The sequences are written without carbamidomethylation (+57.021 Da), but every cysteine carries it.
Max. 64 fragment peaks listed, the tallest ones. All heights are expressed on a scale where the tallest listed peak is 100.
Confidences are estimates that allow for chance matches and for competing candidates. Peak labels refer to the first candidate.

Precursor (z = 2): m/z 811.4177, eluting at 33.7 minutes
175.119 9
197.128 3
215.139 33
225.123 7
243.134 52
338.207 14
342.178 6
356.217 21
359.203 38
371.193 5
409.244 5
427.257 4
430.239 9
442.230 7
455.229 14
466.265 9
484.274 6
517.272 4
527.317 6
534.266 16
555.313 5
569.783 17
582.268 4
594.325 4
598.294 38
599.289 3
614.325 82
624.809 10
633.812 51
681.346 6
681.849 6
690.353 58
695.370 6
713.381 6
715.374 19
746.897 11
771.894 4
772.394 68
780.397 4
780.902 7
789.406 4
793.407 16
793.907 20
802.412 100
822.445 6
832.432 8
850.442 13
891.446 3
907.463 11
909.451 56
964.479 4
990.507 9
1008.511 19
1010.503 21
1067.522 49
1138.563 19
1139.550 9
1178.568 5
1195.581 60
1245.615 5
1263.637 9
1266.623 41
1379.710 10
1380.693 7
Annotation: y1 175.119; y3 359.203; y4 430.239; y5 517.272; y6 614.325; y7 715.374; y8 772.394; y9 909.451; y9++ 455.229; y10 1010.503; y11 1067.522; y11++ 534.266; y12 1138.563; y12++ 569.783; y13 1195.581; y13++ 598.294; y14 1266.623; y14++ 633.812; y15 1379.710; y15++ 690.353; y16++ 746.897; b2 243.134; b3 356.217; b4 427.257; b5 484.274; b6 555.313; b8 713.381; b9 850.442; b10 907.463; b11 1008.511; b14 1263.637; y3-NH3 342.178; y9-H2O 891.446; y14-H2O++ 624.809; y15-H2O++ 681.346; b2-H2O 225.123; b3-H2O 338.207; b4-H2O 409.244; b5-H2O 466.265; b7-H2O 594.325; b8-H2O 695.370; b9-H2O 832.432; b11-H2O 990.507; b14-H2O 1245.615; a2 215.139; a6 527.317; a9 822.445; precursor-H2O++ 802.412; y15-H2O++ iso1 681.849
Ranked matches: {"Q[+0.9840]LLAGAGTHGTPSAPSR": 0.99}
Modifications: deamidation on Q1
Intensity explained: 91%
Backbone bonds with an ion: 15 of 16
Taxon: Homo sapiens

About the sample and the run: The sample was taken from Homo sapiens. Dissociation method: HCD.